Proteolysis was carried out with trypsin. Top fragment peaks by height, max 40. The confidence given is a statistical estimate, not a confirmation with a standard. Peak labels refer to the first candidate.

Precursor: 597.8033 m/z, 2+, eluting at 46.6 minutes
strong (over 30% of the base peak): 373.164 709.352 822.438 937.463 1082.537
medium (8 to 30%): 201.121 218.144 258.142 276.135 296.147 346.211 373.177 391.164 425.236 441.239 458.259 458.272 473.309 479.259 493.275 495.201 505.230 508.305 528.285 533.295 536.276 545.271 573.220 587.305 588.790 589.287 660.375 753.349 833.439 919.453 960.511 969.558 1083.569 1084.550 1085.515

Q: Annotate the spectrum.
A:
- y2-NH3, 201.121
- b3, 258.142
- internal FQ, 276.135
- y5-NH3²⁺, 296.147
- y3, 346.211
- b4, 373.177
- internal DFQ, 391.164
- y4, 493.275
- b6, 587.305
- precursor-H2O²⁺, 588.790
- precursor-NH3²⁺, 589.287
- y6, 709.352
- y7, 822.438
- y8-H2O, 919.453
- y8, 937.463

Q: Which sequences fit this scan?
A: {"SGIDITDFQAK": 0.99}